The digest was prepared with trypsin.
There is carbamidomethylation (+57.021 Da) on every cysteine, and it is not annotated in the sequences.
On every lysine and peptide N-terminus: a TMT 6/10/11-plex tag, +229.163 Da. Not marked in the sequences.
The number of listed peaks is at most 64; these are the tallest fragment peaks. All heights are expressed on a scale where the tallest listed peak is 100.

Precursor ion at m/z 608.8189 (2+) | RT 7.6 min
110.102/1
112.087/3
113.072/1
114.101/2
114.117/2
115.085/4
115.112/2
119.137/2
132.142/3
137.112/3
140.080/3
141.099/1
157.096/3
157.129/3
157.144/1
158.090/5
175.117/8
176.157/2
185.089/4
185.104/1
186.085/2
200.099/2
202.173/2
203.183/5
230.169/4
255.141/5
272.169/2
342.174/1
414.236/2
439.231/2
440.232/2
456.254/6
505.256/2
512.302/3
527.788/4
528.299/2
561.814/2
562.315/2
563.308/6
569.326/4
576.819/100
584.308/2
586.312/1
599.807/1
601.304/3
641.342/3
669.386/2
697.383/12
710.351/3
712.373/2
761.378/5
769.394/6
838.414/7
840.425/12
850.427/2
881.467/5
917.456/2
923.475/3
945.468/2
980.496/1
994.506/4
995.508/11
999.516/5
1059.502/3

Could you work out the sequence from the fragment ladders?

The uncharged mass of the precursor at m/z 608.8189 (2+) is 1215.623 Da.

y ions read from the C-terminal end; the starting point is water plus a proton (19.018):
y1 175.117: +156.099 = R
y2 272.169: +97.052 = P
y4 456.254: +184.085 = a gap that may be P + S (this step gives no order)
y5 584.308: +128.054 = Q
y6 641.342: +57.034 = G
y7 712.373: +71.031 = A
y8 769.394: +57.021 = G
y9 840.425: +71.031 = A
Last y -> MH+ (whole peptide): 376.21 = M(+15.99) with the terminal +229.16

Starting from a proton (1.007), the b series reads from the N-terminus:
b? 505.256: +504.249 = a gap that may be M(+15.99) + Q, after taking off the terminal +229.16 (this step gives no order)
b? 761.378: +256.122 = possibly Q + Q
b? 945.468: +184.090 = a gap that may be P + S (this step gives no order)
MH+ - H2O - last b ion: 253.15 = a gap that may be P + R (this step gives no order)

Partial sequence: M[Oxidation]AGAGQ[gap 184.090]PR.

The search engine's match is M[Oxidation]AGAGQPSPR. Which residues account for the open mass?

- PS: calculated 184.085, observed 184.090
Peptide mass: 1215.623 Da (calculated).

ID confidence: 0.99
Peak annotations: 175.117: y1 +R | 272.169: y2 +P | 456.254: y4 +PS | 584.308: y5 +Q | 641.342: y6 +G | 712.373: y7 +A | 769.394: y8 +G | 840.425: y9 +A | 505.256: b3 +M[Oxidation]AG | 761.378: b6 +AGQ | 945.468: b8 +PS | 158.090: y1-NH3 | 255.141: y2-NH3 | 342.174: y3-NH3 | 439.231: y4-NH3 | 512.302: b4-CH4SO | 697.383: b6-CH4SO | 881.467: b8-CH4SO | 576.819: precursor-CH4SO++ | 599.807: precursor-H2O++ | 186.085: GAG internal | 112.087: imm. R-NH3 | 230.169: cleaved tag